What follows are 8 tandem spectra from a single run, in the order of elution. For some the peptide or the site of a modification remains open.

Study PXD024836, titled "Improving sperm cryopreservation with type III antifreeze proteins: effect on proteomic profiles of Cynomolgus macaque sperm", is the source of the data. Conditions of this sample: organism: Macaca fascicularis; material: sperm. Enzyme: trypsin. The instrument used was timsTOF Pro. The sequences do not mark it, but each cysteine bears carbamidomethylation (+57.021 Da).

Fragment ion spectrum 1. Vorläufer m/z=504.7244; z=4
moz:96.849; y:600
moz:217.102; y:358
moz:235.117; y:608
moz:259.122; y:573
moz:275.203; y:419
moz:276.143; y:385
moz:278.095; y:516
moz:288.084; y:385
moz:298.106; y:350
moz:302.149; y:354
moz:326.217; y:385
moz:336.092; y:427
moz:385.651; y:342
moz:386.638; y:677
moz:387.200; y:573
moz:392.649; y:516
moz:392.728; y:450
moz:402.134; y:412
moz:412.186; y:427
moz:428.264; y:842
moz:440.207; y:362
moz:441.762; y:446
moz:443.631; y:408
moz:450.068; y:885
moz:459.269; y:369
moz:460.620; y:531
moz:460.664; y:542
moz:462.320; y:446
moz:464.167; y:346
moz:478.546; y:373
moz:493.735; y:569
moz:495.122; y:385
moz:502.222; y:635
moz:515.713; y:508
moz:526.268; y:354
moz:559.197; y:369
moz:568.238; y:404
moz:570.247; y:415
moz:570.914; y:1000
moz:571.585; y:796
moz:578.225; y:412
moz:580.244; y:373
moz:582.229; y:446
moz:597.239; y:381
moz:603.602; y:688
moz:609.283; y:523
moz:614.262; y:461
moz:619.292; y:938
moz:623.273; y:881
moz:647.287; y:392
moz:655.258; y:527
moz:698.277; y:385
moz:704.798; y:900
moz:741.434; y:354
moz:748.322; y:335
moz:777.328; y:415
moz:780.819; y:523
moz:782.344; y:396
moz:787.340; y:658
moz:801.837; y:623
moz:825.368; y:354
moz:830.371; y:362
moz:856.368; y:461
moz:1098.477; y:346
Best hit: HAPHSPYE[-18.0106]EEGEQDRPR [0.20]; HAPHS[-18.0106]PYEEEGEQDRPR [0.15]
Explained peaks under the best match: {"428.264": "y3+", "493.735": "y8++", "515.713": "b9++", "526.268": "y4-NH3+", "570.914": "y14+++", "580.244": "b10++", "609.283": "b6-H2O+", "787.340": "y13++", "1098.477": "y9-NH3+"}

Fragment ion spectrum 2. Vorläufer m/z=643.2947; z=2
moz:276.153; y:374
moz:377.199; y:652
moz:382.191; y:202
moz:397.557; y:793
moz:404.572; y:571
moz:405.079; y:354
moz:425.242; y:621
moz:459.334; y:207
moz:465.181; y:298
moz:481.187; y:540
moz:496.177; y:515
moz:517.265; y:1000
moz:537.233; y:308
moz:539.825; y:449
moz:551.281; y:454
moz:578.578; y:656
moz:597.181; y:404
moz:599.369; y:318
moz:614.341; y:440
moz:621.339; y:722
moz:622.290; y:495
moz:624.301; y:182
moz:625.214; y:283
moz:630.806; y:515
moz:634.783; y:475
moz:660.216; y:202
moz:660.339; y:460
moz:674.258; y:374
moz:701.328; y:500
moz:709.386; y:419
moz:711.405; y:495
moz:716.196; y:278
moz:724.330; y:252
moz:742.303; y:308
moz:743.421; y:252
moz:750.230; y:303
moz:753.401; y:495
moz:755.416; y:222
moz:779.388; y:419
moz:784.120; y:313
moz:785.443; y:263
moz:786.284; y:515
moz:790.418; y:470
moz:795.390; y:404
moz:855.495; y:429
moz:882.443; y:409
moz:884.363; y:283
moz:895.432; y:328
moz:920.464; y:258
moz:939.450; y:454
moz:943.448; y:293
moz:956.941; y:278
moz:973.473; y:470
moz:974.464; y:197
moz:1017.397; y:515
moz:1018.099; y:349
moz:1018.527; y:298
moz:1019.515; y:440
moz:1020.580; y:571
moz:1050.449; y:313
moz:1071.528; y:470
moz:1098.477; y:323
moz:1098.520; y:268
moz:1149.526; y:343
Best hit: no reliable match

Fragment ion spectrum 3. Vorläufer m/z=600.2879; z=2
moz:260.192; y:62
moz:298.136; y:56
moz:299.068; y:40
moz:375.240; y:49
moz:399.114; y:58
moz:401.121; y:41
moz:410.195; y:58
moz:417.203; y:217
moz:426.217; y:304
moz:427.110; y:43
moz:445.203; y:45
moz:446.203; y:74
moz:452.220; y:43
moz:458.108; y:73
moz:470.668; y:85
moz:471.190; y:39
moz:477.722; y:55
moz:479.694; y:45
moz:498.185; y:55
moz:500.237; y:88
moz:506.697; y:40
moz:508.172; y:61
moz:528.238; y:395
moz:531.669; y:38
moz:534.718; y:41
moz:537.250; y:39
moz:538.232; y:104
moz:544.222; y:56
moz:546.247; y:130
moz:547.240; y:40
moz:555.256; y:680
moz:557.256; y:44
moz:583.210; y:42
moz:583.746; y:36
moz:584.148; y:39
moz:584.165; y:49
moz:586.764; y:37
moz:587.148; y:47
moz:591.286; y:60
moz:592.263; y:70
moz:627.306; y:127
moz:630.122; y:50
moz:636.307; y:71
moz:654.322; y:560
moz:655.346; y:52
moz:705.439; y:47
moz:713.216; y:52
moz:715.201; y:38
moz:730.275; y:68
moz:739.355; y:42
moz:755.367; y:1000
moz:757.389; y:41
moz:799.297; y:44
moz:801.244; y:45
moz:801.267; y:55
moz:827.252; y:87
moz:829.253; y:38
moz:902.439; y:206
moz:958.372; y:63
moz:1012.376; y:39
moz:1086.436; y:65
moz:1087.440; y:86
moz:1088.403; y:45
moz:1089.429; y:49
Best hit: [-18.0106]-ESVFTVEGGHR [0.70]
Explained peaks: {"298.136": "b3+", "426.217": "y4+", "445.203": "b4+", "528.238": "b5-H2O+", "537.250": "y5-H2O+", "538.232": "y5-NH3+", "546.247": "b5+", "555.256": "y5+", "591.286": "prec-H2O++", "627.306": "b6-H2O+", "636.307": "y6-H2O+", "654.322": "y6+", "755.367": "y7+", "902.439": "y8+"}

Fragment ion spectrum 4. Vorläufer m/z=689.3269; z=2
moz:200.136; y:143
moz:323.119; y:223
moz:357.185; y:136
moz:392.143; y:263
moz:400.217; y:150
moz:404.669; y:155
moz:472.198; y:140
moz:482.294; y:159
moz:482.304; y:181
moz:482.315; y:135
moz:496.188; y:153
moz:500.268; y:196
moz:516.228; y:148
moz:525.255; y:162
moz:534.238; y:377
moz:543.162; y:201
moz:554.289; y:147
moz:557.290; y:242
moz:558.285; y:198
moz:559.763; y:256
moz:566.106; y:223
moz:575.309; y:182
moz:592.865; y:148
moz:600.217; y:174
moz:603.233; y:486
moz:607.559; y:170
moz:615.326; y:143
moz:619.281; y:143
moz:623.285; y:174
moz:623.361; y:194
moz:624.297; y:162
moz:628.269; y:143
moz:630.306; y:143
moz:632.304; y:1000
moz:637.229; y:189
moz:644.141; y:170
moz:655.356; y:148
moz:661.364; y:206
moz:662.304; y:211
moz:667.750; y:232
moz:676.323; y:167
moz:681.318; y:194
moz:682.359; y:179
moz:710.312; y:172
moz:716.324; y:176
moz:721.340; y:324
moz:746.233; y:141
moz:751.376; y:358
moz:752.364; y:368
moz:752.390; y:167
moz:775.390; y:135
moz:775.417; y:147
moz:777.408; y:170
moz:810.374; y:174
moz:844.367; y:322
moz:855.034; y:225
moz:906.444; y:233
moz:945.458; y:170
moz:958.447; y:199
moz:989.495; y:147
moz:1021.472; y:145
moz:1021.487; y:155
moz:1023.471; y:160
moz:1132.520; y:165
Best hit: NLEDMLKEEEK [0.99]
Explained peaks: {"200.136": "a2+", "472.198": "b4+", "500.268": "int. LKEE", "516.228": "y4-H2O+", "534.238": "y4+", "603.233": "b5+", "632.304": "y10++", "716.324": "b6+", "775.417": "y6+", "906.444": "y7+", "1021.487": "y8+", "1132.520": "y9-H2O+"}

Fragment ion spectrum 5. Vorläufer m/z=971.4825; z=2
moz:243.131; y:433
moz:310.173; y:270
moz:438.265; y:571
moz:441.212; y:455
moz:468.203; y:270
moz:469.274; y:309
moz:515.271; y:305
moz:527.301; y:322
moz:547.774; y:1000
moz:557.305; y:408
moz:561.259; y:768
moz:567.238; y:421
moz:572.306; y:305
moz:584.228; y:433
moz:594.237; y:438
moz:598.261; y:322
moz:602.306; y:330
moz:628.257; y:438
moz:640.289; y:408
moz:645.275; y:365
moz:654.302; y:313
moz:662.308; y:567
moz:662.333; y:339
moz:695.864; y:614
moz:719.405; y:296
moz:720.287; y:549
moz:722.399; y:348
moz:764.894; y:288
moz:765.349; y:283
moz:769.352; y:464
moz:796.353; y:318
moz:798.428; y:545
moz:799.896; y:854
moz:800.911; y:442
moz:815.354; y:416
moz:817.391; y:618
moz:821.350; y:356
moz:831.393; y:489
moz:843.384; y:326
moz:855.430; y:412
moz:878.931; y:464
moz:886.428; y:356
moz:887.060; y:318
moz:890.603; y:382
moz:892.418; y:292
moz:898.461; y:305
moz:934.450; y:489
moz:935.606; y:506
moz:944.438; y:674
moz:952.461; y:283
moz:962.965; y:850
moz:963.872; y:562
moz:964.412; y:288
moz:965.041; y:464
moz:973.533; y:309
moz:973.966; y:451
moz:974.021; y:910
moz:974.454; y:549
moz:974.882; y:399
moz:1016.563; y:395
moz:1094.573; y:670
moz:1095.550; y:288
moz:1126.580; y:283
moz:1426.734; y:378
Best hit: GIENFTSVSCKPPSPPPK [0.55]
Explained peaks: {"438.265": "y4+", "547.774": "y10++", "561.259": "b5+", "645.275": "b6-NH3+", "662.308": "b6+", "719.405": "y7+", "764.894": "y14++", "831.393": "b8-NH3+", "886.428": "y16++", "934.450": "y17-NH3++", "962.965": "prec-NH3++", "1094.573": "y10+"}

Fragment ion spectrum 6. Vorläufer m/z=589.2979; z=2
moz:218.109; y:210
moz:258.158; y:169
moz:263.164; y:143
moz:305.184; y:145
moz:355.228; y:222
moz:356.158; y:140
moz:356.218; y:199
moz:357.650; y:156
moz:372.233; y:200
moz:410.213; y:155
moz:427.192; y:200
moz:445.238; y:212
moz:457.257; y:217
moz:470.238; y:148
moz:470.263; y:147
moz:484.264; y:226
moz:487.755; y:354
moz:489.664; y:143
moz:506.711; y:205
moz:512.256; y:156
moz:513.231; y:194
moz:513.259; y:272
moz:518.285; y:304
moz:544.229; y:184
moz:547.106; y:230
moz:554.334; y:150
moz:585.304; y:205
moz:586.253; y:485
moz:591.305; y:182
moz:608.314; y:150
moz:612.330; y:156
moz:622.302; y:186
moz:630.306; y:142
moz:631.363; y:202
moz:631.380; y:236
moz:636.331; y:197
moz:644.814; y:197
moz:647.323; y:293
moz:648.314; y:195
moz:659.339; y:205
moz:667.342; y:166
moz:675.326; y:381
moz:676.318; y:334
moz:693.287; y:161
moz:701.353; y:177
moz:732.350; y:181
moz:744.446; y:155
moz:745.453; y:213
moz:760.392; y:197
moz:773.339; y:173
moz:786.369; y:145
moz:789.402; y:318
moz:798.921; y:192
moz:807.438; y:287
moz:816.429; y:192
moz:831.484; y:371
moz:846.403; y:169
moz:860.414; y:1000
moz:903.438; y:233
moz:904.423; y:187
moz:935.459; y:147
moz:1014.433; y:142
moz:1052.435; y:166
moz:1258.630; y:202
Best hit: GFIGHYLDQK [0.40]
Explained peaks: {"484.264": "a5+", "512.256": "b5+", "675.326": "b6+", "786.369": "y6-NH3+", "860.414": "y7+", "903.438": "b8+"}

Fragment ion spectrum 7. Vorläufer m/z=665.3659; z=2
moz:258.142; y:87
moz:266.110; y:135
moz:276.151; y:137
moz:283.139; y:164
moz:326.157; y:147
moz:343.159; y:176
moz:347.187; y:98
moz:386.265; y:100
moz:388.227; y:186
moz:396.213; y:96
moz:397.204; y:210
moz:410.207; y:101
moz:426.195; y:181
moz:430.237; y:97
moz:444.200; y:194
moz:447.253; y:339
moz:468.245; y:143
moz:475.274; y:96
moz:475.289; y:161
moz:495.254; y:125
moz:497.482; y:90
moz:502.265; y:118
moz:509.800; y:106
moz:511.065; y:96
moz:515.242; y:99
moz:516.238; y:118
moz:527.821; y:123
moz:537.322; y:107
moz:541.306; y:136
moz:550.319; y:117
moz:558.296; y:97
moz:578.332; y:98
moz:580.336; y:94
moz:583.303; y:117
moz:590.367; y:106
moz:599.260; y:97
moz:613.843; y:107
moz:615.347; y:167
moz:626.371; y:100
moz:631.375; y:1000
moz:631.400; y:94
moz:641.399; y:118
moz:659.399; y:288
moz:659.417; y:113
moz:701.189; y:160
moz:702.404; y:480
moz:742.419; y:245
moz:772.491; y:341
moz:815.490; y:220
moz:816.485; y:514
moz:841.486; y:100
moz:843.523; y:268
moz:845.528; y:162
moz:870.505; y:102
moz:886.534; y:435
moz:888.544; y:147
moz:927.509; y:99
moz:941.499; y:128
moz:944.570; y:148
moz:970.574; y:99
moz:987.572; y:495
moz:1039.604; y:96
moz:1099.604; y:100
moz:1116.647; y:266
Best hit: DVQTALALAK[+43.0058]EK [0.90]
Explained peaks: {"258.142": "y2-H2O+", "276.151": "y2+", "343.159": "b3+", "426.195": "b4-H2O+", "430.237": "y3-NH3+", "444.200": "b4+", "447.253": "y3+", "515.242": "b5+", "583.303": "b11-H2O++", "631.375": "y5+", "702.404": "y6+", "815.490": "y7+", "886.534": "y8+", "970.574": "y9-NH3+", "987.572": "y9+"}

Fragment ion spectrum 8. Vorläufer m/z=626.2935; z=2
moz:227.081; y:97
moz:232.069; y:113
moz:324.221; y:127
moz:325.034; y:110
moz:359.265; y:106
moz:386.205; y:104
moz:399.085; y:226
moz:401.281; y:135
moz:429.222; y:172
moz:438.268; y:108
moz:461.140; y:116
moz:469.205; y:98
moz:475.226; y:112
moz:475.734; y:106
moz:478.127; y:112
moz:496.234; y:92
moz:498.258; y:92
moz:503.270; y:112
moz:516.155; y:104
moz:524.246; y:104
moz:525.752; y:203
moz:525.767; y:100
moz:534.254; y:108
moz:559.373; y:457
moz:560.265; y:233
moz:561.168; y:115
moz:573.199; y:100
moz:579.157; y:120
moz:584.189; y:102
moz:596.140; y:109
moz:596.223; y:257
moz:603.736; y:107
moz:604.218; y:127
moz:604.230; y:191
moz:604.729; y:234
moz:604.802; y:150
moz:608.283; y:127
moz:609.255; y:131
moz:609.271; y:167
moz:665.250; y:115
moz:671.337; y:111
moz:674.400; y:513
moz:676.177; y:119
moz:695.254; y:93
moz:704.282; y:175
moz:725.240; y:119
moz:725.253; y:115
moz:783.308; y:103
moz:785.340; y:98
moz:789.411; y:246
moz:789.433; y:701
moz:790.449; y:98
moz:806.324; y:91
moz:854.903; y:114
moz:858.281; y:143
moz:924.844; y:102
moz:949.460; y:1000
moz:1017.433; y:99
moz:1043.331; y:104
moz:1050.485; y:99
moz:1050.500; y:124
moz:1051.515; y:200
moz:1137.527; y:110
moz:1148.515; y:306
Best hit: NSTCDDSILVK [0.99]
Explained peaks: {"359.265": "y3+", "386.205": "y7-H2O++", "475.226": "y8++", "525.767": "y9++", "559.373": "y5+", "560.265": "y10-H2O++", "561.168": "b5-NH3+", "674.400": "y6+", "676.177": "b6-NH3+", "789.433": "y7+", "949.460": "y8+", "1050.500": "y9+", "1137.527": "y10+"}